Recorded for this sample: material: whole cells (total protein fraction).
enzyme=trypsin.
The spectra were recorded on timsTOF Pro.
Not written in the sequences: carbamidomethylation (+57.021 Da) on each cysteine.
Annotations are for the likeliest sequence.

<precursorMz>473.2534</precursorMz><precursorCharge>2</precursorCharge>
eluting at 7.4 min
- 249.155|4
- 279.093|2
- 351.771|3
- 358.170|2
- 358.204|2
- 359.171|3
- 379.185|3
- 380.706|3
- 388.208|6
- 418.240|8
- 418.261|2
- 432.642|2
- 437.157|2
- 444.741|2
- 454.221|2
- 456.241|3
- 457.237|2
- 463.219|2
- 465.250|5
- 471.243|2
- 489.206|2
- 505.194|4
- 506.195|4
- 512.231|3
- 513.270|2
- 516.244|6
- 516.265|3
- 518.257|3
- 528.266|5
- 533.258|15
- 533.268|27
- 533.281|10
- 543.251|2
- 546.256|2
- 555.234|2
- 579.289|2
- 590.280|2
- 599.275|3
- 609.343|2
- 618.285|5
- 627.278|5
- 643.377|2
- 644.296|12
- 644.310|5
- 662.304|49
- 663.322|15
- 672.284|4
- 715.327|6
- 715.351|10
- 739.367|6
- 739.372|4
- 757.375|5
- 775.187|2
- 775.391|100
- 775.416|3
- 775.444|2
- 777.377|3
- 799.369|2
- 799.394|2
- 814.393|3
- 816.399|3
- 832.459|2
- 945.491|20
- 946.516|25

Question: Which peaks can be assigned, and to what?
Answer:
  418.240 y3+
  533.268 y4+
  662.304 y5+
  775.391 y6+
  444.741 y7++
  528.266 b5+
  516.244 y4-NH3+
  644.296 y5-H2O+
  757.375 y6-H2O+
  471.243 int. ILED

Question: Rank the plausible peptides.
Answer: GILEDKDR, confident, 99%

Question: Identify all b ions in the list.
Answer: b5.

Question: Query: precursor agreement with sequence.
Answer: We calculate m/z 473.2536, so the error is -0.5 ppm.

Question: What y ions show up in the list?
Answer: y3, y4, y5, y6 and y7.